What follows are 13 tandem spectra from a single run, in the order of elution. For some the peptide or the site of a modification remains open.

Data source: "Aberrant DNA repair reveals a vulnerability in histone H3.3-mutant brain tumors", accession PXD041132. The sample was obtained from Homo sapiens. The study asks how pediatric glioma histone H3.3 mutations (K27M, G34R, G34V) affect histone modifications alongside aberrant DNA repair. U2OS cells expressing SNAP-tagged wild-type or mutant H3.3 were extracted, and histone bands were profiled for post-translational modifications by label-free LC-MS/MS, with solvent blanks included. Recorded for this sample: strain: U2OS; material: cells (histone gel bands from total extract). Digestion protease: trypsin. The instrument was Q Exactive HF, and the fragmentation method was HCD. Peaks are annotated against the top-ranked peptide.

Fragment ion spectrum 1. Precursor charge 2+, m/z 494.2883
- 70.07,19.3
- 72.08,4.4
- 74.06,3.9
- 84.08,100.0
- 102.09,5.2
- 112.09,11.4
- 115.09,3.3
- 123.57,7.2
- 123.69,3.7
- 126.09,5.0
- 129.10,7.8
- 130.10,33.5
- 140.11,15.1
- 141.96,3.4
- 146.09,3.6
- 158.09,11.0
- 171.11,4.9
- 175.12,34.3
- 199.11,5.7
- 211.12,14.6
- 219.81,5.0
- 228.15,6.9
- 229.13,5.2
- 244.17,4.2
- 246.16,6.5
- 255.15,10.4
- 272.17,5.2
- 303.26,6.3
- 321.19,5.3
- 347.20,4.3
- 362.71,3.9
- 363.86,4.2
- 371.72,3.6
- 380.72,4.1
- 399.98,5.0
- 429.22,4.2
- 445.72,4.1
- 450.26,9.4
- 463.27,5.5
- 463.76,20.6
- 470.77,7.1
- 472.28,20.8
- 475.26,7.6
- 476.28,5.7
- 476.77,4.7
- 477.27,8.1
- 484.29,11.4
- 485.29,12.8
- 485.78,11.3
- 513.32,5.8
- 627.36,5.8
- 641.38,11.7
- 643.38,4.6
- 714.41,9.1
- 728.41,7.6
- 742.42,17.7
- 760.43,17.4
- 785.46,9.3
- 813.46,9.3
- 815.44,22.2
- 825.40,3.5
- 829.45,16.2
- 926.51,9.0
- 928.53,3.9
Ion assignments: y1 +R 175.12; y2 +A 246.16; y3 +T 347.20; y4 +Q 475.26; y6 +TK[+56.0262] 760.43; y6++ 380.72; b2 +AR 228.15; b4 +TK[+56.0262] 513.32; b5 +Q 641.38; b5++ 321.19; b6 +T 742.42; b6++ 371.72; b7 +A 813.46; y1-NH3 158.09; y2-NH3 229.13; y7-NH3++ 450.26; b2-NH3 211.12; b6-H2O++ 362.71; a7 785.46; precursor-NH3++ 485.78; immonium T 74.06; immonium R-NH3 112.09
Leading candidate: ARTK[+56.0262]QTAR [fairly confident]
Mods: propionylation on K4; Mass error: -0.1 ppm

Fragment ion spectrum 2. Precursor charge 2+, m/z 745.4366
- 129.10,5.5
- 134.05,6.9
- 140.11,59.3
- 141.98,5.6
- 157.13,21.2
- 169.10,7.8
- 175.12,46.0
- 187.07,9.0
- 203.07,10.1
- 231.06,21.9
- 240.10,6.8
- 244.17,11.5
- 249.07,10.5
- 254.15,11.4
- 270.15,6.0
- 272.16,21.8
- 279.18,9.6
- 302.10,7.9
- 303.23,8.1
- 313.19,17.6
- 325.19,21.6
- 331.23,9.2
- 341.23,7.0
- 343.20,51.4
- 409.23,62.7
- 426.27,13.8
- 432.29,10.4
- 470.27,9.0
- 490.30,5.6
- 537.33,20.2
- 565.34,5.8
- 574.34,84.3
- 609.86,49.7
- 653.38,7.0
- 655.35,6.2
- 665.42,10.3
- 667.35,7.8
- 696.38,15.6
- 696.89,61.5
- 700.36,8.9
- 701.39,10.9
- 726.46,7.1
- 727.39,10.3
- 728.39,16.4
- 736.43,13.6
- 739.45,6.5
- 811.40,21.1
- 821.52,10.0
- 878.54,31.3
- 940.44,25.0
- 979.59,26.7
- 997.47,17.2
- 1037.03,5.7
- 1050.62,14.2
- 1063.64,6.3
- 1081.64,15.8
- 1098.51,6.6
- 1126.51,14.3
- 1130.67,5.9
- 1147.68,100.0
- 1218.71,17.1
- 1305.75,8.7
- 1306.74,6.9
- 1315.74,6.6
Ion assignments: y1 +R 175.12; y3 +PH 409.23; y4 +K 537.33; y5 +K 665.42; y7 +GV 821.52; y8 +G 878.54; y9 +T 979.59; y9++ 490.30; y10 +A 1050.62; y11 +P 1147.68; y11++ 574.34; y12 +A 1218.71; y12++ 609.86; y13 +S 1305.75; y13++ 653.38; b2 +K[+56.0262]S 272.16; b3 +A 343.20; b11 1081.64; b13 +PH 1315.74; y11-NH3 1130.67; y11-H2O++ 565.34; b2-H2O 254.15; b3-H2O 325.19; b11-H2O 1063.64; a1 157.13; a2 244.17; precursor-H2O++ 736.43; internal-AP 169.10; internal-PAT 270.15
Leading candidate: K[+56.0262]SAPATGGVKKPHR [fairly confident]
Mods: propionylation on K1; Mass error: +4.1 ppm

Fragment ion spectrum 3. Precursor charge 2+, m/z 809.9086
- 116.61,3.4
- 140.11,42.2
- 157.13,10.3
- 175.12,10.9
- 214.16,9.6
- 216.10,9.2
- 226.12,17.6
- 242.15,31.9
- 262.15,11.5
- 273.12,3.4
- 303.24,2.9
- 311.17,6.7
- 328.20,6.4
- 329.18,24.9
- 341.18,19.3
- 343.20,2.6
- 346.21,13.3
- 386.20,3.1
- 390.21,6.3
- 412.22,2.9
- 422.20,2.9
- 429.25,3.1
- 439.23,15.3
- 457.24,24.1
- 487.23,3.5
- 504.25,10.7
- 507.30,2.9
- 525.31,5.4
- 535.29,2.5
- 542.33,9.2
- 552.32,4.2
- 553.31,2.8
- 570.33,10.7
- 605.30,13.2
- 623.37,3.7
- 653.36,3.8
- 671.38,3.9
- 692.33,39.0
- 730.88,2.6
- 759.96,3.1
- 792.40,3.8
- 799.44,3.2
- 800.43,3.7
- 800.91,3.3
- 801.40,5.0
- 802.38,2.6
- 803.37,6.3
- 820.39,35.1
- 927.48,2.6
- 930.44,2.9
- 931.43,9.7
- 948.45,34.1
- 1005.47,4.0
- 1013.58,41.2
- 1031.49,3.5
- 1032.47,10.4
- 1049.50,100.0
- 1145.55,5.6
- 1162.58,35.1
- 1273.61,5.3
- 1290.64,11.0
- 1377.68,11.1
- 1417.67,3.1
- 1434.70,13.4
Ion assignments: y1 +R 175.12; y2 +S 262.15; y3 +Q 390.21; y4 +N 504.25; y5 +T 605.30; y6 +S 692.33; y7 +Q 820.39; y8 +Q 948.45; y9 +T 1049.50; y10 +I 1162.58; y11 +Q 1290.64; y12 +S 1377.68; y13 +G 1434.70; b2 +K[+56.0262]G 242.15; b3 +S 329.18; b4 +Q 457.24; b5 +I 570.33; b6 +T 671.38; b7 +Q 799.44; y4-NH3 487.23; y7-H2O 802.38; y7-NH3 803.37; y8-H2O 930.44; y8-NH3 931.43; y9-H2O 1031.49; y9-NH3 1032.47; y10-NH3 1145.55; y11-NH3 1273.61; y13-NH3 1417.67; b3-H2O 311.17; b4-H2O 439.23; b5-H2O 552.32; b6-H2O 653.36; a1 157.13; a2 214.16; a4 429.25; a5 542.33; precursor-H2O++ 800.91; precursor-NH3++ 801.40; internal-SQ 216.10; internal-GSQ 273.12; internal-QIT 343.20; internal-GSQI 386.20
Leading candidate: K[+56.0262]GSQITQQSTNQSR [fairly confident]
Mods: propionylation on K1; Mass error: -2.7 ppm

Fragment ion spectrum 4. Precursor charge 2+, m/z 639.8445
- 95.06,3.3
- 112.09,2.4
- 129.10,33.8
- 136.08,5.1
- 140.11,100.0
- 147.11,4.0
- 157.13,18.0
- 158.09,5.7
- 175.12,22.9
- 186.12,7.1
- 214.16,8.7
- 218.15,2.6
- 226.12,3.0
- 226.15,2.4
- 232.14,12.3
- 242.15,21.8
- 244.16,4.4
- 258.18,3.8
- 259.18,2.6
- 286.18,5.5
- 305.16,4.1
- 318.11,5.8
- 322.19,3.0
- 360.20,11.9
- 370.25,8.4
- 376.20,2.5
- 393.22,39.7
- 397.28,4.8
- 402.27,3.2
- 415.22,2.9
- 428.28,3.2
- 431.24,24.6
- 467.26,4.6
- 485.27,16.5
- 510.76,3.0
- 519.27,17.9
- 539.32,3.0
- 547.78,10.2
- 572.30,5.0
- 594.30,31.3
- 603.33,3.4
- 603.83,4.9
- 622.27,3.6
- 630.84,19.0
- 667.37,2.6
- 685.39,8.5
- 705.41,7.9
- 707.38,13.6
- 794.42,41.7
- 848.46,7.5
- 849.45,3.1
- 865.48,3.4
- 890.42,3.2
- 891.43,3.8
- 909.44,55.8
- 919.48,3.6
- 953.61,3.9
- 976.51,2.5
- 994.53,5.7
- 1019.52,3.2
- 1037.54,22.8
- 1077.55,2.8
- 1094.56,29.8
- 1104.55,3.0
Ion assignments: y1 +R 175.12; y2 +G 232.14; y3 +Q 360.20; y4 +A 431.24; y5 +Y 594.30; y6 +L 707.38; y7 +S 794.42; y8 +D 909.44; y9 +K 1037.54; y9++ 519.27; y10 +G 1094.56; y10++ 547.78; b2 +K[+56.0262]G 242.15; b3 +K 370.25; b4 +D 485.27; b5 +S 572.30; b6 +L 685.39; b7 +Y 848.46; y1-NH3 158.09; y8-H2O 891.43; y9-H2O 1019.52; y9-NH3++ 510.76; b4-H2O 467.26; b6-H2O 667.37; a1 157.13; a2 214.16; precursor-H2O++ 630.84; internal-GK 186.12; immonium R-NH3 112.09; immonium Y 136.08
Leading candidate: K[+56.0262]GKDSLYAQGR [tentative] / [+56.0262]-KGKDSLYAQGR [doubtful]
Same sequence; the site is what is uncertain.

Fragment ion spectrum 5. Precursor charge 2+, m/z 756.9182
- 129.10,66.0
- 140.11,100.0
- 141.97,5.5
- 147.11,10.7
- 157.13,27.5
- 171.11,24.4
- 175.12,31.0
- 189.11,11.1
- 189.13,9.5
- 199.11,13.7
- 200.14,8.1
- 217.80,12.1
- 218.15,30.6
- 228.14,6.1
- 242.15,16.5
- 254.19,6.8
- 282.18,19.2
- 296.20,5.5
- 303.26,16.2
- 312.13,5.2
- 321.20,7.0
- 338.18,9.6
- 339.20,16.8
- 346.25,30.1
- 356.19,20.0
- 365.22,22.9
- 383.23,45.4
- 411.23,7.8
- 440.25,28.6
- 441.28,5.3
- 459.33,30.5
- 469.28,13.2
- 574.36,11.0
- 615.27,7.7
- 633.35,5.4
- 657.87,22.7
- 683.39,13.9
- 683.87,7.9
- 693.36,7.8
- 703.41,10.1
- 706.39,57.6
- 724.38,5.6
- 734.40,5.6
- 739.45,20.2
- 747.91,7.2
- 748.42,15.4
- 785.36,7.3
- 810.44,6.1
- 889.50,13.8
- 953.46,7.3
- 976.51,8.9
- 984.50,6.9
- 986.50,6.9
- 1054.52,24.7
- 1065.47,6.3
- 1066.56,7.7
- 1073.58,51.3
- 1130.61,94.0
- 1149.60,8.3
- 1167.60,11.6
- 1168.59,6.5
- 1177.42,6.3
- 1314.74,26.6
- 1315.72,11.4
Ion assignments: y1 +K 147.11; y2 +A 218.15; y3 +K 346.25; y4 +I 459.33; y5 +D 574.36; y6 +E 703.41; y8 +SV 889.50; y9 +S 976.51; y10 +P 1073.58; y11 +G 1130.61; y12 +K[+56.0262] 1314.74; y12++ 657.87; y13++ +P 706.39; b2 +TP 199.11; b3 +K[+56.0262] 383.23; b4 +G 440.25; b7++ +PSS 356.19; b8 +V 810.44; b10 +ED 1054.52; b11 +I 1167.60; b13++ +KA 683.87; y1-H2O 129.10; y2-H2O 200.14; b3-H2O 365.22; b7-H2O 693.36; b11-H2O 1149.60; a2 171.11; precursor-H2O++ 747.91; precursor-NH3++ 748.42; internal-K[+56.0262]G 242.15; internal-PK[+56.0262]-CO 254.19; internal-PK[+56.0262] 282.18; internal-PK[+56.0262]G 339.20; internal-PSSVED 615.27
Leading candidate: TPK[+56.0262]GPSSVEDIKAK [fairly confident]
Mods: propionylation on K3; Mass error: +1.5 ppm

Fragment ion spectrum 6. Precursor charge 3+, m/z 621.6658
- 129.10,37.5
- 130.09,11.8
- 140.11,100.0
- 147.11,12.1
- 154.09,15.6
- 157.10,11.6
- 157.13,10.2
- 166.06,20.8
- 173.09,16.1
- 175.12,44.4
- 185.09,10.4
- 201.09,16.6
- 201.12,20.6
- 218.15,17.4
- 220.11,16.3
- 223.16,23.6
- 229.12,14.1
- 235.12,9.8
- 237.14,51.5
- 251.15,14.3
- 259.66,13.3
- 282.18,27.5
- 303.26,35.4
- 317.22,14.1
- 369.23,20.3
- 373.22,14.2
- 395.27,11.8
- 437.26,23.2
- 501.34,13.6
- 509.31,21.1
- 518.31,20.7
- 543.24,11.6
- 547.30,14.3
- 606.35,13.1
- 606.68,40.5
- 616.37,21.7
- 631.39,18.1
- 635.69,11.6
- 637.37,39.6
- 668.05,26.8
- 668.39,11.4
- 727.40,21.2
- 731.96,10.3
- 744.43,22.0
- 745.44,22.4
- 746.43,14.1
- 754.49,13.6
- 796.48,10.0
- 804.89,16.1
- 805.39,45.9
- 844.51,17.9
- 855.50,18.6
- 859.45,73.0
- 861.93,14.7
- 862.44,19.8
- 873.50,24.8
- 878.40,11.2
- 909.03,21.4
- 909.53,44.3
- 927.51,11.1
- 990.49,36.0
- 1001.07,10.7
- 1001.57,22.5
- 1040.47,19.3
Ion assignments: y1 +K 147.11; y2 +A 218.15; y3 +V 317.22; y4 +K[+56.0262] 501.34; y5 +D 616.37; y6 +Q 744.43; y7 +D 859.45; y8 +M 990.49; b2 +VH 237.14; b4 +PK[+56.0262] 518.31; b4++ 259.66; b5 +L 631.39; b6 +N 745.44; b6++ 373.22; b7 +Q 873.50; b7++ 437.26; y1-H2O 129.10; y1-NH3 130.09; y2-NH3 201.12; y6-NH3 727.40; internal-PK[+56.0262]L 395.27; internal-PK[+56.0262]LN 509.31; internal-PK[+56.0262]LNQ 637.37
Leading candidate: VHPK[+56.0262]LNQMDQDK[+56.0262]VAK [fairly confident]
Mods: propionylation on K4 and propionylation on K12; Mass error: +1.9 ppm

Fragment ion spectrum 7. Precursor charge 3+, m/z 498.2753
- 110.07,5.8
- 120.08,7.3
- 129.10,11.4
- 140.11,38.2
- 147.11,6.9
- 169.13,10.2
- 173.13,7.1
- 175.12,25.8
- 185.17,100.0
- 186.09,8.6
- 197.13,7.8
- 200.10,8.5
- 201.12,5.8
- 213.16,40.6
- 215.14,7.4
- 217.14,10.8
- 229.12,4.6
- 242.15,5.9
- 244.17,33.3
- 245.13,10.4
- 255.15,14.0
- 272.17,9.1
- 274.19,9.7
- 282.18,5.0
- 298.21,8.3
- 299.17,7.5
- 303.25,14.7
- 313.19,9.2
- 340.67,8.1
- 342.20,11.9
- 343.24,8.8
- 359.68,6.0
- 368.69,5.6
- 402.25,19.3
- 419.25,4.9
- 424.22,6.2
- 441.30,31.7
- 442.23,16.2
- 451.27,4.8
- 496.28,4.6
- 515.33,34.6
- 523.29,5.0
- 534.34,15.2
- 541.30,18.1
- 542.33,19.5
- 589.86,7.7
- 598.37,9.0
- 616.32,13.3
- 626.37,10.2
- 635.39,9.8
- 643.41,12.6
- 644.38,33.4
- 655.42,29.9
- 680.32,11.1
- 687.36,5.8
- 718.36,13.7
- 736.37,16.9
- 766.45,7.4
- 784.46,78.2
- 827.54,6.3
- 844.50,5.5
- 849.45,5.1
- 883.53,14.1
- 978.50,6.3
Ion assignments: y1 +R 175.12; y2 +V 274.19; y3 +Q 402.25; y4 +L 515.33; y5 +E 644.38; y7 +SL 844.50; b2 +K[+56.0262]P 282.18; b3 +H 419.25; b6 +TES 736.37; b6++ 368.69; b7 +L 849.45; b8 +E 978.50; y5-H2O 626.37; b6-H2O 718.36; b6-H2O++ 359.68; immonium H 110.07
Leading candidate: K[+56.0262]PHTESLELQVR [fairly confident]
Mods: propionylation on K1; Mass error: -0.3 ppm

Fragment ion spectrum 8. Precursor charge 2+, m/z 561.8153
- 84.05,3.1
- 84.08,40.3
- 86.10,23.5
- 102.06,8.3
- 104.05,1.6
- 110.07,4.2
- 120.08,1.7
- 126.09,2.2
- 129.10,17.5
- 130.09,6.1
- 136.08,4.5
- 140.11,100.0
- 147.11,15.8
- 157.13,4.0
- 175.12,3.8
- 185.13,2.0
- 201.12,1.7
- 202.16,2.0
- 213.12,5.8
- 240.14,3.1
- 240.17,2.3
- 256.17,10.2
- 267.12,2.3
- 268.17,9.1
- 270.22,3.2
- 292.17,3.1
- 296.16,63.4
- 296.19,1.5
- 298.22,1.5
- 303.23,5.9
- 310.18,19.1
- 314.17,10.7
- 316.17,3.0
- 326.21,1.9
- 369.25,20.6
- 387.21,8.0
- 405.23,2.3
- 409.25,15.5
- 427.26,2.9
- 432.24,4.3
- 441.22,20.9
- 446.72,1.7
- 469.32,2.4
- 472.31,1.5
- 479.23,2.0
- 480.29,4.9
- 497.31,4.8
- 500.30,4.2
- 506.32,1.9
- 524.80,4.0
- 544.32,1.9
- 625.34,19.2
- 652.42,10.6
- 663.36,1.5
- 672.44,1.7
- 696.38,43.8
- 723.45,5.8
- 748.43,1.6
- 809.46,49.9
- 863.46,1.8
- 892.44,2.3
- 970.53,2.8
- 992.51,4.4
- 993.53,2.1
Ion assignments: y1 +K 147.11; y2 +Y 310.18; y3 +M 441.22; y4 +K[+56.0262] 625.34; y5 +A 696.38; y6 +L 809.46; y6++ 405.23; b2 +EK[+56.0262] 314.17; b3 +L 427.26; y1-H2O 129.10; y1-NH3 130.09; y2-H2O 292.17; b2-H2O 296.16; b3-H2O 409.25; b4-H2O 480.29; a1 102.06; internal-LA-CO 157.13; internal-LA 185.13; internal-AK[+56.0262] 256.17; internal-K[+56.0262]L-CO 270.22; internal-K[+56.0262]L 298.22; internal-K[+56.0262]M 316.17; internal-K[+56.0262]LA 369.25; internal-AK[+56.0262]M 387.21; internal-K[+56.0262]MY 479.23; immonium E-H2O 84.05; immonium K-NH3 84.08; immonium L/I 86.10; immonium M 104.05; immonium Y 136.08
Leading candidate: EK[+56.0262]LAK[+56.0262]MYK [fairly confident]
Mods: propionylation on K2 and propionylation on K5; Mass error: +0.5 ppm

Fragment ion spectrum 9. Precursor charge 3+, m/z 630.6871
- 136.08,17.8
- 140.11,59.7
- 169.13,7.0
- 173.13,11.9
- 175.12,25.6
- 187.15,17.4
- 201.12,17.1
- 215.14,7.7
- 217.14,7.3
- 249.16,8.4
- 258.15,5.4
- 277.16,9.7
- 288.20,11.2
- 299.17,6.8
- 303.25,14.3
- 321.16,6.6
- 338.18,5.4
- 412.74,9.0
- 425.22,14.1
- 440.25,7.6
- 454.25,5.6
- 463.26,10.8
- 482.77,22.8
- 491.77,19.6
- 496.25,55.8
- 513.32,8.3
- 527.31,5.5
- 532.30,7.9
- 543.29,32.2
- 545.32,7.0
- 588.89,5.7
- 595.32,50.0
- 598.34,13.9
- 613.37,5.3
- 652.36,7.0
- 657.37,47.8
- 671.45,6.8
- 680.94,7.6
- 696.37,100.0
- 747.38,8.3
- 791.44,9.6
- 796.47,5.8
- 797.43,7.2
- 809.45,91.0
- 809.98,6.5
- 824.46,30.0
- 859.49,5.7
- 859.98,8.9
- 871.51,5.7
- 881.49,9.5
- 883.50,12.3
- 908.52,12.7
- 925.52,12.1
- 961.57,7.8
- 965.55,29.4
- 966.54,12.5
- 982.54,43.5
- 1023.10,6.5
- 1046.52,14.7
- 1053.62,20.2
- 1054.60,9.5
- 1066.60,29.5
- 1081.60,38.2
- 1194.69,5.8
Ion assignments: y1 +R 175.12; y2 +Y 338.18; y3 +S 425.22; y4 +A 496.25; y5 +V 595.32; y6 +T 696.37; y7 +L 809.45; y8 +V 908.52; y9 +G 965.55; y10 +T 1066.60; y15++ 859.49; b5 543.29; b7 +PK[+56.0262] 824.46; b7++ 412.74; b8 +T 925.52; b8++ 463.26; b9 +G 982.54; b9++ 491.77; b10 +V 1081.60; b11 +L 1194.69; y2-NH3 321.16; y7-H2O 791.44; b8-H2O++ 454.25; b9-H2O++ 482.77; b10-H2O++ 532.30; a7 796.47; internal-TV-CO 173.13; internal-LT-CO 187.15; internal-TV 201.12; internal-LT 215.14; internal-TGV 258.15; internal-PK[+56.0262]TG 440.25; immonium Y 136.08; y15++ iso1 859.98
Leading candidate: ATVRDPK[+56.0262]TGVLTVASYR [fairly confident]
Mods: propionylation on K7; Mass error: +1.3 ppm

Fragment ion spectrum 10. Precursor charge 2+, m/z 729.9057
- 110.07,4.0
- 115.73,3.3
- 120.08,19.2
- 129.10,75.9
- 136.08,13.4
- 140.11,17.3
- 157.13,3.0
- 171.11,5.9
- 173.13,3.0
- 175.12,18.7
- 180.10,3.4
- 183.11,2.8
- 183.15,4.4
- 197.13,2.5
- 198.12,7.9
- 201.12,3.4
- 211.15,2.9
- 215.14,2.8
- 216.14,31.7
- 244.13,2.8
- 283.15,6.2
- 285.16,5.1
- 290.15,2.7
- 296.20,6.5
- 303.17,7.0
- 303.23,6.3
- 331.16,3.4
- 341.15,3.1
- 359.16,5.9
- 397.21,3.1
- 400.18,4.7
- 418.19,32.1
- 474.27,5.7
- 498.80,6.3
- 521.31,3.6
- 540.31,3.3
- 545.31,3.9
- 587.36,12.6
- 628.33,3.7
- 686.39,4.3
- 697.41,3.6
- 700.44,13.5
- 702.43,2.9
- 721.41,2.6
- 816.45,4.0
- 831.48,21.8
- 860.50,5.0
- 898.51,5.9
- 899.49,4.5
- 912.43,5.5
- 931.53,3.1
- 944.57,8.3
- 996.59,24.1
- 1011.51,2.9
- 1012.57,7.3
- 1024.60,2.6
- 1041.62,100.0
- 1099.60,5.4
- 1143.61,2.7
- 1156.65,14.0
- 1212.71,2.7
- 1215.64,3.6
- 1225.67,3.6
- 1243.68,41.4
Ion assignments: y1 +R 175.12; y2 +D 290.15; y3 +K[+56.0262] 474.27; y4 +L 587.36; y5 +L 700.44; y6 +M 831.48; y7 +I 944.57; y8 +P 1041.62; y8++ 521.31; y9 +D 1156.65; y10 +S 1243.68; y11++ +K 686.39; b2 +SK 216.14; b3 +S 303.17; b4 +D 418.19; b6 +PI 628.33; y8-NH3 1024.60; y10-H2O 1225.67; b2-H2O 198.12; b3-H2O 285.16; b4-H2O 400.18; internal-PI-CO 183.15; internal-PI 211.15; internal-KSD 331.16
Leading candidate: SKSDPIMLLK[+56.0262]DR [fairly confident]
Mods: propionylation on K10; Mass error: +3.9 ppm

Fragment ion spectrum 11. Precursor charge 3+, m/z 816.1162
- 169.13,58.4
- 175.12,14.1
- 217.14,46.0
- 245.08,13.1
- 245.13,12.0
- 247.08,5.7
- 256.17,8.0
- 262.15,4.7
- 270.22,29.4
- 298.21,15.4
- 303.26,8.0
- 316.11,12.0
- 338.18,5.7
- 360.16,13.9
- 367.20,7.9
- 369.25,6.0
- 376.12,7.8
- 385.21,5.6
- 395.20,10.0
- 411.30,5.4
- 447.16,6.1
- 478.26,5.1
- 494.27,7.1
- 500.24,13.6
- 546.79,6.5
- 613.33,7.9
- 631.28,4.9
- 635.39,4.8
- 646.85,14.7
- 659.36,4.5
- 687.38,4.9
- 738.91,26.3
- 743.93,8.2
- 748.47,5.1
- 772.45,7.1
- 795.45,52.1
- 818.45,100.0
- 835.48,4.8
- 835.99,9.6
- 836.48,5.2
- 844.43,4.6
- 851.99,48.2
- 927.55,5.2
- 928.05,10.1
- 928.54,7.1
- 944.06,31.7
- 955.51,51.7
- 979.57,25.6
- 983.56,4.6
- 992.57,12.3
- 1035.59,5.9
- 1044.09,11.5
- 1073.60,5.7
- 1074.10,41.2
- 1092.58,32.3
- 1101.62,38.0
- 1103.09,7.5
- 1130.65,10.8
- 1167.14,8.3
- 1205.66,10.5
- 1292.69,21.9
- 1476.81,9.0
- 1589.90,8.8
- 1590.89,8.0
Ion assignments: y1 +R 175.12; y2 +Y 338.18; y3 +G 395.20; y7 818.45; y8 +H 955.51; y8++ 478.26; y9 +H 1092.58; y9++ 546.79; y10 +L 1205.66; y11 +S 1292.69; y11++ 646.85; y12 +K[+56.0262] 1476.81; y12++ 738.91; y13 +L 1589.90; y13++ 795.45; y14++ +I 851.99; y15++ +K[+56.0262] 944.06; y16++ +A 979.57; y17++ +E 1044.09; y18++ +D 1101.62; y19++ +M 1167.14; b2 +LM 245.13; b3 +D 360.16; y17-NH3++ 1035.59; a2 217.14; internal-DE 245.08; internal-MD 247.08; internal-AK[+56.0262] 256.17; internal-K[+56.0262]I-CO 270.22; internal-K[+56.0262]I 298.21; internal-DEA 316.11; internal-AK[+56.0262]I 369.25; internal-MDE 376.12; internal-EAK[+56.0262] 385.21; internal-K[+56.0262]IL 411.30; internal-MDEA 447.16; internal-DEAK[+56.0262] 500.24
Leading candidate: LMDEAK[+56.0262]ILK[+56.0262]SLHHPNIVGYR [fairly confident]
Mods: propionylation on K6 and propionylation on K9; Mass error: +2.7 ppm

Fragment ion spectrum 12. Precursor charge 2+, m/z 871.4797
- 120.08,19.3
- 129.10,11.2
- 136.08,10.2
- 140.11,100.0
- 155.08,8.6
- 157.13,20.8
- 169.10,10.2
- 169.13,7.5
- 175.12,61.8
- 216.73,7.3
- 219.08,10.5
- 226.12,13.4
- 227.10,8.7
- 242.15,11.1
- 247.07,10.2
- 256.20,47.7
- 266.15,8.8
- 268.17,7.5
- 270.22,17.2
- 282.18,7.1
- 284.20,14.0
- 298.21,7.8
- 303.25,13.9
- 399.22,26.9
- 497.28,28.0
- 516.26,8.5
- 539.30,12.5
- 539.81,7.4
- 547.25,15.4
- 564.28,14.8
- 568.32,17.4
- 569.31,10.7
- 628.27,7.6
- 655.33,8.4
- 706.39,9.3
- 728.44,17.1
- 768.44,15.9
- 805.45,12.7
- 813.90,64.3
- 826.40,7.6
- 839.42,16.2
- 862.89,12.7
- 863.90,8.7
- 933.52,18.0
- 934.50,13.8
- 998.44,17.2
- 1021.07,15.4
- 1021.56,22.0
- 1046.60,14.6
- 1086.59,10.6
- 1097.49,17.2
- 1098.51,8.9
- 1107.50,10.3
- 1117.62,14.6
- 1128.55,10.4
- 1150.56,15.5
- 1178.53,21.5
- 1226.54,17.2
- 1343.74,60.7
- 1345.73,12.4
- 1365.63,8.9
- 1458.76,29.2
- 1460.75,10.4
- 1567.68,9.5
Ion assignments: y1 +R 175.12; y5 706.39; y7 +QV 933.52; y8 +L 1046.60; y11 +PEA 1343.74; y12 +D 1458.76; b2 +K[+56.0262]V 284.20; b3 +D 399.22; a1 157.13; a2 256.20; immonium F 120.08
Leading candidate: K[+56.0262]VDPEALQVFK[+56.0262]EAR [leaning] / [+56.0262]-KVDPEALQVFK[+56.0262]EAR [doubtful]
Same sequence; the site is what is uncertain.

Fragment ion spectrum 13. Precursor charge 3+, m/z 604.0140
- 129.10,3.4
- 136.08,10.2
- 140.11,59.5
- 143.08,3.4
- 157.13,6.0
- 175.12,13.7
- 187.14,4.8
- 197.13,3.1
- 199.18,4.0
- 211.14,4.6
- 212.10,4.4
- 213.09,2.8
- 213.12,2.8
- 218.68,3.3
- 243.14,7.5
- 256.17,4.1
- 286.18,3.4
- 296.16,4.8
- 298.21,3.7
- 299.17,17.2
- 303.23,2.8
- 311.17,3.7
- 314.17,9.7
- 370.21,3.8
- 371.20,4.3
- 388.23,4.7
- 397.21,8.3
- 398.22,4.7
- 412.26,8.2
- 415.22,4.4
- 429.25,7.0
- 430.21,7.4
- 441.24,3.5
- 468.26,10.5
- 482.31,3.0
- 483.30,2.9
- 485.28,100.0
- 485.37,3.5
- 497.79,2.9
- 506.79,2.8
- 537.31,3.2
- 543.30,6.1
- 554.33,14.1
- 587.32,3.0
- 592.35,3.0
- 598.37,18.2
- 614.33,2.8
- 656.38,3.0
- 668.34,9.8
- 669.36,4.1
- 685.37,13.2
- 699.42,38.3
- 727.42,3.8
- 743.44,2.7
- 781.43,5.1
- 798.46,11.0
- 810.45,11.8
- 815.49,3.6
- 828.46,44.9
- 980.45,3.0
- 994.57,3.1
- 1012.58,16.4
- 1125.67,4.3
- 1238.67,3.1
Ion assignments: y1 +R 175.12; y3 +NV 388.23; y4 +P 485.28; y4++ 243.14; y5 +L 598.37; y6 +T 699.42; y7 +E 828.46; y8 +K[+56.0262] 1012.58; y8++ 506.79; y9 +I 1125.67; b2 +AA 143.08; b3 +I 256.17; b4 +N 370.21; b5 +K[+56.0262] 554.33; b6 +M 685.37; b7 +I 798.46; y3-NH3 371.20; y4-NH3 468.26; y7-H2O 810.45; y8-H2O 994.57; y8-H2O++ 497.79; b5-NH3 537.31; b6-NH3 668.34; b7-NH3 781.43; internal-LP 211.14; internal-PN 212.10; internal-K[+56.0262]E-CO 286.18; internal-K[+56.0262]E-H2O 296.16; internal-IK[+56.0262] 298.21; internal-NK[+56.0262] 299.17; internal-PNV 311.17; internal-K[+56.0262]E 314.17; internal-K[+56.0262]ET-H2O 397.21; internal-INK[+56.0262] 412.26; internal-K[+56.0262]ET 415.22; internal-K[+56.0262]MI 429.25; internal-NK[+56.0262]M 430.21; internal-AINK[+56.0262] 483.30; internal-INK[+56.0262]M 543.30
Leading candidate: AAINK[+56.0262]MIK[+56.0262]ETLPNVR [fairly confident]
Mods: propionylation on K5 and propionylation on K8; Mass error: +1.1 ppm